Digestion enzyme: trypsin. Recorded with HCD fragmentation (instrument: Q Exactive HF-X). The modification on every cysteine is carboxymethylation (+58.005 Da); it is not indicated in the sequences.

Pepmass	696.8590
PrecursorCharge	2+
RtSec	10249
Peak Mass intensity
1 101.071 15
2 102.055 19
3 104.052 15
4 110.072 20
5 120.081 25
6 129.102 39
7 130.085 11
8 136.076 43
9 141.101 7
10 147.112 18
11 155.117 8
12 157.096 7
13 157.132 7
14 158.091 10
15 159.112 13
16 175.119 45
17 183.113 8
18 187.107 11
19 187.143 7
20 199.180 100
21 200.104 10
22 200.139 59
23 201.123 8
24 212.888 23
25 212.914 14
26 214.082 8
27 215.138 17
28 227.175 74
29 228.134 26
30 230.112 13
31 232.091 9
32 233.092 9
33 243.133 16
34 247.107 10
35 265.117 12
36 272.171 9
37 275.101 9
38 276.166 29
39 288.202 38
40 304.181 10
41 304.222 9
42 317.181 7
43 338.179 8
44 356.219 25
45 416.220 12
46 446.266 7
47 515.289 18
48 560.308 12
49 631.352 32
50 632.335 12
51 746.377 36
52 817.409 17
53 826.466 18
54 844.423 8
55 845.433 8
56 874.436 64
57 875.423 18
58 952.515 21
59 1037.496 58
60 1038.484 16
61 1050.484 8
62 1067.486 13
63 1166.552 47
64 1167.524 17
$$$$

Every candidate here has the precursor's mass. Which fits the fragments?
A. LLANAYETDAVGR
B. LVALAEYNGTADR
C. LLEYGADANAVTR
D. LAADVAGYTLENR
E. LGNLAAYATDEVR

Answer: C

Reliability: 0.99
What each peak is: 175.119 y1; 276.166 y2; 446.266 y4; 560.308 y5; 631.352 y6; 746.377 y7; 817.409 y8; 874.436 y9; 1037.496 y10; 1166.552 y11; 227.175 b2; 356.219 b3; 158.091 y1-NH3; 199.180 a2; 183.113 internal VT-H2O; 201.123 internal VT; 215.138 internal LE-CO; 243.133 internal LE; 102.055 E immonium; 136.076 Y immonium